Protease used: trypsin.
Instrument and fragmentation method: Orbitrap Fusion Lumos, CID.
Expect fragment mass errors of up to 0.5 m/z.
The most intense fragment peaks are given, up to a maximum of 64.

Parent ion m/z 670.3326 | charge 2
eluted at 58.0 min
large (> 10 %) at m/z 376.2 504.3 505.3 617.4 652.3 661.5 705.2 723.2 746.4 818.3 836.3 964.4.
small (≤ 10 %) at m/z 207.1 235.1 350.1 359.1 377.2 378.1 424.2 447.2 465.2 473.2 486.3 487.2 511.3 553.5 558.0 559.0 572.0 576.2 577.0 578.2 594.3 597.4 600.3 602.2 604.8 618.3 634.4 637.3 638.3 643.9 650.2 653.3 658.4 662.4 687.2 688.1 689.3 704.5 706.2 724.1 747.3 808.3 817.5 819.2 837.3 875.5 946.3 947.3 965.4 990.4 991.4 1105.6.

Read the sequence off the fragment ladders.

For precursor m/z 670.3326 and charge 2+: neutral mass 1338.651 Da.

For the y series, read from the C-terminus and start from water plus a proton (19.018):
y1 376.2: +357.2 = K(+229.16)
y2 504.3: +128.1 = Q
y3 617.4: +113.1 = L/I
y4 746.4: +129.0 = E
y5 875.5: +129.1 = E
y6 990.4: +114.9 = D
y7 1105.6: +115.2 = D
Beyond the last y ion, up to the whole peptide (MH+): 234.1 = a gap (could be A + Y, or F + S, or H + P, or M(+15.99) + S, in either order)

Reading from the N-terminal end, the b series starts at a proton (1.007):
b2 235.1: +234.1 = a gap (could be A + Y, or F + S, or H + P, or M(+15.99) + S, in either order)
b3 350.1: +115.0 = D
b4 465.2: +115.1 = D
b5 594.3: +129.1 = E
b6 723.2: +128.9 = E
b7 836.3: +113.1 = L/I
b8 964.4: +128.1 = Q
From the last b ion to the whole peptide (MH+ - H2O): 357.2 = K(+229.16)

Partial sequence: <234.1>DDEELQK(+229.16). Mass does not tell L from I, so L stands for either.

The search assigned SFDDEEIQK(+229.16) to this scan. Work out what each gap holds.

234.1 Da is SF, whose residues add up to 234.100.
Total: 1338.651 Da calculated, 1338.651 Da from the precursor.

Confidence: very strong, 99%
Matched peaks:
y1: 376.2
y2: 504.3
y3: 617.4
y4: 746.4
y5: 875.5
y6: 990.4
y7: 1105.6
b2: 235.1
b3: 350.1
b4: 465.2
b5: 594.3
b6: 723.2
b7: 836.3
b8: 964.4
y2-H2O: 486.3
b4-H2O: 447.2
b5-H2O: 576.2
b6-H2O: 705.2
b7-H2O: 818.3
b8-H2O: 946.3
a2: 207.1
a7: 808.3
prec-H2O^2: 661.5
y1 iso1: 377.2
y2 iso1: 505.3
b5-H2O iso1: 577.0
y3 iso1: 618.3
b6-H2O iso1: 706.2
b6 iso1: 724.1
y4 iso1: 747.3
b7-H2O iso1: 819.2
b7 iso1: 837.3
b8 iso1: 965.4
y6 iso1: 991.4